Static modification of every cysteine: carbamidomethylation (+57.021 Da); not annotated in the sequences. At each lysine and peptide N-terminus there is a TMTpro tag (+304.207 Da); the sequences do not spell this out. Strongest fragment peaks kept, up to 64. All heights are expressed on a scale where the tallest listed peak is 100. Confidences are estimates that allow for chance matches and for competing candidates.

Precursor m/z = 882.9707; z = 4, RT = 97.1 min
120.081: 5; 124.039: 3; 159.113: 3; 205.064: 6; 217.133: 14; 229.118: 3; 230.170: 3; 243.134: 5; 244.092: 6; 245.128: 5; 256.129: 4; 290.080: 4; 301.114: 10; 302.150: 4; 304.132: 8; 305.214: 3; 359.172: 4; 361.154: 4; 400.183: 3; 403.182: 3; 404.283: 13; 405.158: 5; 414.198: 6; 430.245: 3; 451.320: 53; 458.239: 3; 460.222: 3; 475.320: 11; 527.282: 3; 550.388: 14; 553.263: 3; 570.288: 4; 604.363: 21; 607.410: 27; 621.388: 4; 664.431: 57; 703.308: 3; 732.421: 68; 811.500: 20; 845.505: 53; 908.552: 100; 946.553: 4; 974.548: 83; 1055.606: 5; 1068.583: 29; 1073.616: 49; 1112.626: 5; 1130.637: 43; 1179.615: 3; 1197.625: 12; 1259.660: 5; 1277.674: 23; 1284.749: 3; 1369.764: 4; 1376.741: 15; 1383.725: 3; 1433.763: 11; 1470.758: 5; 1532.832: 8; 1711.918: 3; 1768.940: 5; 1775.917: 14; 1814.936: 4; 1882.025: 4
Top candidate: VAEQLEVGM(ox)VGVNEGLISSVECPFGGVK 99%
Modified residues: oxidation on M9
Molecular formula: C142[13C]14H256N34[15N]4O49S2
Precursor error: +1.0 ppm
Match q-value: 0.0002
Measured neutral mass: 3527.854 Da
Residues the ladder does not order: N13-E14, G15-I17, S19-V20
Fragment matches: 120.08 = immonium F, 205.06 = internal GM(ox), 217.13 = internal PF-CO, 229.12 = internal EV, 243.13 = internal LE, 244.09 = internal NE, 245.13 = internal PF, 290.08 = internal EC, 301.11 = internal NEG, 302.15 = internal PFG, 304.13 = internal VGM(ox), 305.21 = tag ion, 359.17 = internal PFGG, 361.15 = internal GM(ox)VG, 400.18 = internal GVNE, 403.18 = internal SSVE, 404.28 = b1, 405.16 = internal CPF, 414.20 = internal NEGL, 451.32 = y1, 458.24 = internal PFGGV, 475.32 = b2, 550.39 = y2, 604.36 = b3, 607.41 = y3, 664.43 = y4, 732.42 = b4, 811.50 = y5, 845.51 = b5, 908.55 = y6, 946.55 = a6, 974.55 = b6, 1055.61 = b7-H2O, 1068.58 = y7, 1073.62 = b7, 1112.63 = b8-H2O, 1130.64 = b8, 1179.62 = y8-H2O, 1197.63 = y8, 1259.66 = b9-H2O, 1277.67 = b9, 1369.76 = b11-CH4SO, 1376.74 = b10, 1383.73 = y10, 1433.76 = b11, 1470.76 = y11, 1532.83 = b12, 1711.92 = b14-CH4SO, 1768.94 = b15-CH4SO, 1775.92 = b14, 1814.94 = b15-H2O, 1882.03 = b16-CH4SO

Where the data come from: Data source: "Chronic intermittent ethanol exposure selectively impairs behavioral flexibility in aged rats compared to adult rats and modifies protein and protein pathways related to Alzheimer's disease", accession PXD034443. The biological source of the sample is Rattus norvegicus. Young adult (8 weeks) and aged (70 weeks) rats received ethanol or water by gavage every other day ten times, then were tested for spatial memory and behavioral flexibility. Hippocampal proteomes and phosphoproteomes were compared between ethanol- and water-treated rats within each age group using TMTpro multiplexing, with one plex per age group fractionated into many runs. Sample details: material: hippocampus; time: young adult (8 weeks old at start); tmt mix: ethanol gavage and water gavage rats; fraction: 24. The peptides result from digestion with trypsin. What were the spectra measured on? Q Exactive HF.